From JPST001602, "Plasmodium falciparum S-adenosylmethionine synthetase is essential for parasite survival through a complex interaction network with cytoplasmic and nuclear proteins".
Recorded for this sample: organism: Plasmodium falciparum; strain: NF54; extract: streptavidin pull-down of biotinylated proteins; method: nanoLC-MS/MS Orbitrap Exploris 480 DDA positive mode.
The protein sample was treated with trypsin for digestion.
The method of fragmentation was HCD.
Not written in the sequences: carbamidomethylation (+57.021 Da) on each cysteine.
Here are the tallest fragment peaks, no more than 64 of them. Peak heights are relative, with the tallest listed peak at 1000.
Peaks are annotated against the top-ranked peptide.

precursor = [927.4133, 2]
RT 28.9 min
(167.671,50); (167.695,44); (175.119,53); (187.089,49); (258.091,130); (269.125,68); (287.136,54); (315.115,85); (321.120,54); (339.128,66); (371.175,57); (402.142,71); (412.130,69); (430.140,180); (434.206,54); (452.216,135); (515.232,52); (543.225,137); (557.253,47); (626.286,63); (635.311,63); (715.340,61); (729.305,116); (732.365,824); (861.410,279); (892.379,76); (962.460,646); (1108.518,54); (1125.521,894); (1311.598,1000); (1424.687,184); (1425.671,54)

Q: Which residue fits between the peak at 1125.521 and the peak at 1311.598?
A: The interval measures 186.077 and matches tryptophan (W), residue mass 186.079.

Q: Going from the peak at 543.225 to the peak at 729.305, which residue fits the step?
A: The interval measures 186.080 and matches tryptophan (W), residue mass 186.079.

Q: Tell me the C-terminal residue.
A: Residue: arginine (R).

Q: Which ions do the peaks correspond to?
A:
175.119  y1+
635.311  y6+
732.365  y7+
861.410  y8+
962.460  y9+
1125.521  y10+
1311.598  y11+
1424.687  y12+
430.140  b4+
543.225  b5+
729.305  b6+
715.340  y7-NH3+
412.130  b4-H2O+
515.232  a5+
258.091  internal PC
315.115  internal GPC
371.175  internal PCL
557.253  internal PCLW

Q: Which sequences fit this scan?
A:
#1 N[Deamidated]GPCLWYTEPSGTNTR, probability 0.98

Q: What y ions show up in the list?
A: y1, y6, y7, y8, y9, y10, y11 and y12.